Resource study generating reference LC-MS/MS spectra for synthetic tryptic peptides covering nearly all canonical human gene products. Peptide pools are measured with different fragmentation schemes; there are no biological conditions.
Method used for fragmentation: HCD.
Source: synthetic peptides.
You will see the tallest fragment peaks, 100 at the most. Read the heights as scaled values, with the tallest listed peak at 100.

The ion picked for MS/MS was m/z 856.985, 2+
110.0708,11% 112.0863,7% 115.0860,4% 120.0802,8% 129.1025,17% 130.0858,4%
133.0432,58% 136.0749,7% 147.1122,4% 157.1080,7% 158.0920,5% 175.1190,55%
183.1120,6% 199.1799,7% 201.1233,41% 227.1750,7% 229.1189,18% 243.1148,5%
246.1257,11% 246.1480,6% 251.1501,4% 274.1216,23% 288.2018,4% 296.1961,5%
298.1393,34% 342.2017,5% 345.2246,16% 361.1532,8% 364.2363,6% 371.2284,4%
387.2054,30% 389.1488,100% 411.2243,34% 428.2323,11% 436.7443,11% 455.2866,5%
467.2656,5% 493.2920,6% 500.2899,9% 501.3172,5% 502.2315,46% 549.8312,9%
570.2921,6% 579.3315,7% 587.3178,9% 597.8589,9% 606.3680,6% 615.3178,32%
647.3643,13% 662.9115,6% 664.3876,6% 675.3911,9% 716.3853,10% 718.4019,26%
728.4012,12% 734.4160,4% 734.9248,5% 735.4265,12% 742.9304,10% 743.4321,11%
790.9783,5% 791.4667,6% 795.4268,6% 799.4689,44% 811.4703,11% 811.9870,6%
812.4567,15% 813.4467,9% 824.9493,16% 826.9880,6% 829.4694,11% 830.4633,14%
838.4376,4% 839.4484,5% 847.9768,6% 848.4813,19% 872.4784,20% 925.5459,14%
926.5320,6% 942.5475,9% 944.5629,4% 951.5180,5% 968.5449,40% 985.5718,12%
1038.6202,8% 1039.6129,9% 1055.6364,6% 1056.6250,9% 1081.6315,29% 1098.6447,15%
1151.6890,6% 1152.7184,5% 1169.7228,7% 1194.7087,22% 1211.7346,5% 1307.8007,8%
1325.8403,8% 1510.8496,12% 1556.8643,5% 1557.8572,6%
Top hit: DLC[+57.0215]LLLLHAYRGLR
Estimated confidence: 99%
PTMs: carbamidomethylation on C3
Molecular formula: C77H129N23O19S
Observed mass: 1711.955 Da
Annotation: 389.1488 (b3), 133.0432 (Imm-C(cam)), 175.1190 (y1), 502.2315 (b4), 799.4689 (y13^2), 201.1233 (a2), 968.5449 (y8-NH3), 615.3178 (b5), 387.2054 (int LC[+57.0215]L), 1081.6315 (y9-NH3), 718.4019 (y6-NH3), 274.1216 (int LC[+57.0215]), 1194.7087 (y10-NH3), 872.4784 (y7), 848.4813 (p-NH3^2), 229.1189 (b2), 345.2246 (y3), 1098.6447 (y9), 647.3643 (y5-NH3), 728.4012 (b6), 735.4265 (y6), 985.5718 (y8), 428.2323 (y7-NH3^2), 246.1257 (int LC[+57.0215]-CO), 110.0708 (Imm-H), 743.4321 (y12^2 isotope), 436.7443 (y7^2), 742.9304 (y12^2), 587.3178 (a5), 597.8589 (y10-NH3^2), 549.8312 (y9^2), 500.2899 (int LC[+57.0215]LL), 361.1532 (a3), 1307.8007 (y11-NH3), 157.1080 (y1-H2O), 199.1799 (int LL-CO), 136.0749 (Imm-Y), 227.1750 (int LL), 112.0863 (Imm-R-NH3), 606.3680 (y10^2), 364.2363 (int LLH), 664.3876 (y5), 662.9115 (y11^2), 493.2920 (y8^2), 847.9768 (p-H2O^2), 1211.7346 (y10), 158.0920 (y1-NH3), 501.3172 (y4), 251.1501 (int LH), 734.4160 (y12-NH3^2), 288.2018 (y2)